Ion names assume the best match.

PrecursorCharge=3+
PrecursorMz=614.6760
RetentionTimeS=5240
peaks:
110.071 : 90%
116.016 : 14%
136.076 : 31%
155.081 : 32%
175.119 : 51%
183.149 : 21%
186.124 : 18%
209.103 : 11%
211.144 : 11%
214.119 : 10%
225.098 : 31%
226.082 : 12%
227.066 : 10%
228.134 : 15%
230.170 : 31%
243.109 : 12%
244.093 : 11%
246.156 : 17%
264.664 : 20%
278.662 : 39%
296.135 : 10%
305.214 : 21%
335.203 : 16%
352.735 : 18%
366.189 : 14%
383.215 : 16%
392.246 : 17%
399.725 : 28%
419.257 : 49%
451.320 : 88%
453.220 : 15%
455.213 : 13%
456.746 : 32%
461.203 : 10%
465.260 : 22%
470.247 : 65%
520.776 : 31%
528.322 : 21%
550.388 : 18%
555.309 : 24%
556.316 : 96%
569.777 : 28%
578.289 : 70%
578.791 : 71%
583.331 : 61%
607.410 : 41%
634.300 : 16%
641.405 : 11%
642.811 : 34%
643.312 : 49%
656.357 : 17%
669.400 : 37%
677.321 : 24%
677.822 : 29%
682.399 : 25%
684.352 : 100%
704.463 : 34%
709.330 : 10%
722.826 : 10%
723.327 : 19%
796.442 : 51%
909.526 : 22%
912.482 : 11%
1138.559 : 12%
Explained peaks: 684.35 [b3]; 451.32 [y1]; 607.41 [y3]; 704.46 [y4]; 136.08 [immonium Y]; 555.31 [b2]; 305.21 [tag ion]; 352.74 [y4++]; 550.39 [y2]; 656.36 [a3]; 392.25 [b1]; 455.21 [int. PLED]; 1138.56 [b7]
Assignment: [TMTpro]-SYEPLEDPGVK[TMTpro]
Confidence in the match: 99%
Formula: C71[13C]14H134N14[15N]4O26; Error: -0.3 ppm; Explained intensity: 23%; Bond coverage: 7 of 10; Organism: Homo sapiens; Precursor neutral mass: 1841.006 Da; Stretches of unproven order: P4-D7
Likely also present: [TMTpro]-NHIENQDEC[Carbamidomethyl]VLNVISHAR, 4+, precursor 613.81. Ions: 175.12 [y1]; 246.16 [y2]; 383.22 [y3]; 470.25 [y4]; 556.32 [b2]; 583.33 [y5]; 669.40 [b3]; 682.40 [y6]; 796.44 [y7]; 909.53 [y8]; 912.48 [b5]

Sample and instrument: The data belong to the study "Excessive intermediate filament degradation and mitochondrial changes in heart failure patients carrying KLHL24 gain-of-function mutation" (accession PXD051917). Taxon: Homo sapiens. Proteins were cut into peptides with trypsin. Fragmentation: HCD; instrument: Orbitrap Exploris 480.